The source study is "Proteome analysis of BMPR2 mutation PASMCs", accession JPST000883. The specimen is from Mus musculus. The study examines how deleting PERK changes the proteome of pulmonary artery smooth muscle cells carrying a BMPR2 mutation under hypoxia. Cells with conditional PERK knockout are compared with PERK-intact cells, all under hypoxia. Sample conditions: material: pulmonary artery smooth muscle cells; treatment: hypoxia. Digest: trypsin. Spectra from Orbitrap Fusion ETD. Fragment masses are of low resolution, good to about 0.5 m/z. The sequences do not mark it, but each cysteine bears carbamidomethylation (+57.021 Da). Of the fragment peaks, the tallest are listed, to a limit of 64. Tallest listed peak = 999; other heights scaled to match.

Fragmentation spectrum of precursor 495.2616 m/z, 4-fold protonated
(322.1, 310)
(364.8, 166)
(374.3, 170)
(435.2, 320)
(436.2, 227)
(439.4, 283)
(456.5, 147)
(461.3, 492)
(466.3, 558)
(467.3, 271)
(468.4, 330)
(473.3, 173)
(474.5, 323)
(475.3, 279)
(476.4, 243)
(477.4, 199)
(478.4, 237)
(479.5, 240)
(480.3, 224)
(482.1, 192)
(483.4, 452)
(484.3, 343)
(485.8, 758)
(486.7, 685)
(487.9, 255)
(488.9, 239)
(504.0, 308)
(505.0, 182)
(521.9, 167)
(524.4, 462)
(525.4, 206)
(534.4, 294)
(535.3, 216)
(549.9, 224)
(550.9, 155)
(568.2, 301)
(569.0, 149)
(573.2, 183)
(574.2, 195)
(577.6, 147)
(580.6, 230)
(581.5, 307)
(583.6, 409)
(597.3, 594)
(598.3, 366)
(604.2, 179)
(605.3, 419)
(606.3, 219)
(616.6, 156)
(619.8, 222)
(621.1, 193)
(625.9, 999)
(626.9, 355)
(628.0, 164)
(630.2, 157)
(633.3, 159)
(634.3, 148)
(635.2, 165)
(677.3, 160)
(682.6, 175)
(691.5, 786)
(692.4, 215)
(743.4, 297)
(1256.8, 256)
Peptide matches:
- RLPVMMDEALNYLEKR [highly likely, 90%]
Modified residues: none
Theoretical neutral mass: 1977.0176 Da
Precursor mass error: -0.1 ppm
Intensity explained: 24%
Backbone bonds with an ion: 6 of 15
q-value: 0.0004
From protein: Dolichyl-phosphate beta-glucosyltransferase (Alg5, Q9DB25)
Species: Mus musculus
Residues whose order the peaks leave open: R1-V4, L10-R16
Peak assignments: y7(2+) at 468.4, y8(2+) at 504.0, y9(2+) at 568.2, y10(2+) at 625.9, y11(2+) at 691.5, y11(3+) at 461.3, b4 at 466.3, b5 at 597.3, b6(2+) at 364.8